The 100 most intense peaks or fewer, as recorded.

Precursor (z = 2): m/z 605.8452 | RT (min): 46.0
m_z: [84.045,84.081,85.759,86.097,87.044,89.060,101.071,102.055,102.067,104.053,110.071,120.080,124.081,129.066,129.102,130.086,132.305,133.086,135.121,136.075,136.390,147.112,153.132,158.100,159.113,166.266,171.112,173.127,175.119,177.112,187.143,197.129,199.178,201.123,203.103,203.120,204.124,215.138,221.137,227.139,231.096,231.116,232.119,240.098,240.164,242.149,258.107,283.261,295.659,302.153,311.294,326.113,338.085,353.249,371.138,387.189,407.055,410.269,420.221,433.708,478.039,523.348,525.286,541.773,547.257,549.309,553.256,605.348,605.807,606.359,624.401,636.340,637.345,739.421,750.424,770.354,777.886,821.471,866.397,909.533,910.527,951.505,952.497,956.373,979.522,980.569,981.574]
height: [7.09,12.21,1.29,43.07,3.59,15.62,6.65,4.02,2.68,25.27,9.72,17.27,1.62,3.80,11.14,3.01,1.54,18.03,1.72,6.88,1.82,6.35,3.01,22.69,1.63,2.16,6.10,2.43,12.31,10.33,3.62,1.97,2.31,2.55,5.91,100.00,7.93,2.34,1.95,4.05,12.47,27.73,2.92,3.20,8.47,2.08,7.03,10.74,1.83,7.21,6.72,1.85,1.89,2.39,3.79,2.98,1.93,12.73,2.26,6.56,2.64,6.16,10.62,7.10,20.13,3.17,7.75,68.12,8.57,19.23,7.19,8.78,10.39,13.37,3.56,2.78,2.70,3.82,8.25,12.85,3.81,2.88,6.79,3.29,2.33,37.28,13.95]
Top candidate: MVAGLDTIGLSK(+6.02)
P(correct): 0.99
Modified residues: a heavy SILAC label on K12; Elemental formula: C46[13C]6H93N13O17S; Monoisotopic mass: 1209.6734 Da; Explained intensity: 45%; Source protein: Leucine-rich PPR motif-containing protein, mitochondrial (Lrpprc, Q6PB66); Residues: 1163-1174; Protein's organism: Mus musculus; Order not fixed by the main ion series: M1-V2, G4-L5
Peak assignments: 153.132 y1, 240.164 y2, 353.249 y3, 410.269 y4, 523.348 y5, 624.401 y6, 739.421 y7, 909.533 y9, 980.569 y10, 231.116 b2, 302.153 b3, 135.121 y1-H2O, 203.120 a2, 101.071 internal AG-CO, 129.066 internal AG, 171.112 internal VA, 173.127 internal LS-CO, 187.143 internal TI-CO, 197.129 internal TI-H2O, 201.123 internal LS, 215.138 internal TI, 242.149 internal AGL, 387.189 internal GLDT, 86.097 imm L/I, 104.053 imm M, 204.124 a2 iso1, 232.119 b2 iso1, 981.574 y10 iso1

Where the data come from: The biological source of the sample is Mus musculus. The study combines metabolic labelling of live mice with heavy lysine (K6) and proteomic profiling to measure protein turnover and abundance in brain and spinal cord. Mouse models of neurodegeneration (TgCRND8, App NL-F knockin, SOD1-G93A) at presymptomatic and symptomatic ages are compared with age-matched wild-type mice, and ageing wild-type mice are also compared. Sample conditions: medium: heavy lysine (13C6-lysine) diet. The proteins had been digested by trypsin. These are HCD spectra acquired on Q Exactive.